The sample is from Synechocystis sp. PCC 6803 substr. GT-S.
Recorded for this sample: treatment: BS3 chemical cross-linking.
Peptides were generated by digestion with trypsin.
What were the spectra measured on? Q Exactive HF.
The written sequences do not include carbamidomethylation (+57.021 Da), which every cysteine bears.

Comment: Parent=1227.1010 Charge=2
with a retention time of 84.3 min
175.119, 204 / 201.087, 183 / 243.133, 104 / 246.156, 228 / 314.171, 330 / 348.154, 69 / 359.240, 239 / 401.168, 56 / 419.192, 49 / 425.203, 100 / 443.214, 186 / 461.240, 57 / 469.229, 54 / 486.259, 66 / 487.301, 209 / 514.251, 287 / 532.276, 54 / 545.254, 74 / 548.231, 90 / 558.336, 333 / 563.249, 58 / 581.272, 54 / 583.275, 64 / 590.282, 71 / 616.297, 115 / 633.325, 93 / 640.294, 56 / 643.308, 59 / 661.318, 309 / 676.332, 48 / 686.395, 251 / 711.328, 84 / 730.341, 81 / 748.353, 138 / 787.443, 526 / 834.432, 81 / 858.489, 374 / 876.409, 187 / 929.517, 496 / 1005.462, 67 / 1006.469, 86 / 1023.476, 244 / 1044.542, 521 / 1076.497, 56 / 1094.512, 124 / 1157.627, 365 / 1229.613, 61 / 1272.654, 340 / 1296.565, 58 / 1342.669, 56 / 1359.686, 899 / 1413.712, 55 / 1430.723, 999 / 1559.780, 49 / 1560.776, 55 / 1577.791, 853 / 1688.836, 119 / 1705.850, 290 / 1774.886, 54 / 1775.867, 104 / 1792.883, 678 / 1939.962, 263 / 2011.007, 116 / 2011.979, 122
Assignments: 175.119 is y1; 201.087 is b2; 243.133 is EL internal; 246.156 is y2; 314.171 is b3; 348.154 is EAF internal; 359.240 is y3; 425.203 is b4-H2O; 443.214 is b4; 461.240 is LEAF internal; 486.259 is a5; 487.301 is y4; 514.251 is b5; 558.336 is y5; 633.325 is a6; 643.308 is b6-H2O; 661.318 is b6; 686.395 is y6; 730.341 is b7-H2O; 748.353 is b7; 787.443 is y7; 876.409 is b8; 929.517 is y9; 1005.462 is b9-H2O; 1023.476 is b9; 1044.542 is y10; 1076.497 is b10-H2O; 1094.512 is b10; 1157.627 is y11; 1272.654 is y12; 1296.565 is b12; 1342.669 is y13-NH3; 1359.686 is y13; 1430.723 is y14; 1559.780 is y15-H2O; 1560.776 is y15-NH3; 1577.791 is y15; 1688.836 is y16-NH3; 1705.850 is y16; 1774.886 is y17-H2O; 1775.867 is y17-NH3; 1792.883 is y17; 1939.962 is y18
Possible sequences:
  AELEAFSQFASDLDAATQAQLAR [99%]
PTMs: none
Molecular formula: C106H165N29O38
Calculated monoisotopic mass: 2452.1870 Da
Error: +0.2 ppm
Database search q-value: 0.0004
Peptide ends: one end was not made by the enzyme
Residues whose order the peaks leave open: A1-E2